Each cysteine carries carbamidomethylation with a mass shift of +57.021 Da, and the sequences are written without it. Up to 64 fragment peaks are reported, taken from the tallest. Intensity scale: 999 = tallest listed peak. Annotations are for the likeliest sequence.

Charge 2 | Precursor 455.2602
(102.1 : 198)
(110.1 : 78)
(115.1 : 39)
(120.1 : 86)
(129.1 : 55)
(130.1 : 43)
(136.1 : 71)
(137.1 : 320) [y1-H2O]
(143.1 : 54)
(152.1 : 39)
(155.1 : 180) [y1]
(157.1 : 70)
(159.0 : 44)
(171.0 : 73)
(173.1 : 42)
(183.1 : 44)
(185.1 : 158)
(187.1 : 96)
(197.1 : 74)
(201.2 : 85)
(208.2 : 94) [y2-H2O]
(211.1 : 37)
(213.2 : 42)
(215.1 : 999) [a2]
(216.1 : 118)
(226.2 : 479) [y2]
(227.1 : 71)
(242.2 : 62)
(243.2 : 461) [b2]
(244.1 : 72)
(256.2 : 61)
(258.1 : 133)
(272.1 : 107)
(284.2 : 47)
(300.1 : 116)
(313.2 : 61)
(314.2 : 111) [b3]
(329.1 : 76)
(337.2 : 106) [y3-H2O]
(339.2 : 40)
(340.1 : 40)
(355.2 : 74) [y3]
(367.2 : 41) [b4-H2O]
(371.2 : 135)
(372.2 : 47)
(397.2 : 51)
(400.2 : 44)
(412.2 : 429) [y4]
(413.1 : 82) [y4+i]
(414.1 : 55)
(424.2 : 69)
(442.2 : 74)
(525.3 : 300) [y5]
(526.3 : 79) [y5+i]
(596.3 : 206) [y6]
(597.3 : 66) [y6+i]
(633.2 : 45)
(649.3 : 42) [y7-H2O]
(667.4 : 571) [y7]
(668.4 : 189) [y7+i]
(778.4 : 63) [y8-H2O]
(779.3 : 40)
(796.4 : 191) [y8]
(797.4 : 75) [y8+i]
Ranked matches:
1) LEAALGEAK(+8), very strong, 99%
Modifications: a heavy SILAC label on K9; Molecular formula: C33[13C]6H68N8[15N]2O14; Matched intensity: 63%; Cleavages seen: 8 of 8; From protein: Prelamin-A/C (LMNA, P02545); Protein positions: 172-180; Neutral mass: 908.506 Da; Order taken from the database: none

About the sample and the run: The sample was prepared from Homo sapiens. What were the spectra measured on? Orbitrap Fusion. MS2 resolution: low (0.5 m/z tolerance).